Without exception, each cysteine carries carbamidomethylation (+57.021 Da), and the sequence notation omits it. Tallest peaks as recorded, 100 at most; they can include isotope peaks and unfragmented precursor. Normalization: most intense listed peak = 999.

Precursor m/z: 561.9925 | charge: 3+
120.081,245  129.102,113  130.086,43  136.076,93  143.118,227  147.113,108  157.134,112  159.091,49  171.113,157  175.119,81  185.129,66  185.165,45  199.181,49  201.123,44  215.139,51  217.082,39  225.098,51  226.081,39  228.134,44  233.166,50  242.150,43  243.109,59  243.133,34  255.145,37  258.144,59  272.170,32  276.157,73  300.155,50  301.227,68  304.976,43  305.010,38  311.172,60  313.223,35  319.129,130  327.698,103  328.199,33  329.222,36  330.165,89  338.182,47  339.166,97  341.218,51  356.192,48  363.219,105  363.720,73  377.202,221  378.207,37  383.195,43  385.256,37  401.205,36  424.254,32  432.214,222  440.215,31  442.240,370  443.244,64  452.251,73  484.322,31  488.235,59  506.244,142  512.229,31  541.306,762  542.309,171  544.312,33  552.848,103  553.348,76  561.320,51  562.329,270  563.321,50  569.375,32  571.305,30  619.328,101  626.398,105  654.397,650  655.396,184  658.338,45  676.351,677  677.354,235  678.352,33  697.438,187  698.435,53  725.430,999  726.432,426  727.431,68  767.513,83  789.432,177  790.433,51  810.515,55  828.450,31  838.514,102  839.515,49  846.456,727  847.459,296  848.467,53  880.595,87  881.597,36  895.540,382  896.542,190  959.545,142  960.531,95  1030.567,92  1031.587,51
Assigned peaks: nothing assigned
Candidates, best first: no confident match

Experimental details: Proteins were subjected to digestion with trypsin. Spectra from Q Exactive HF-X, fragmentation method HCD.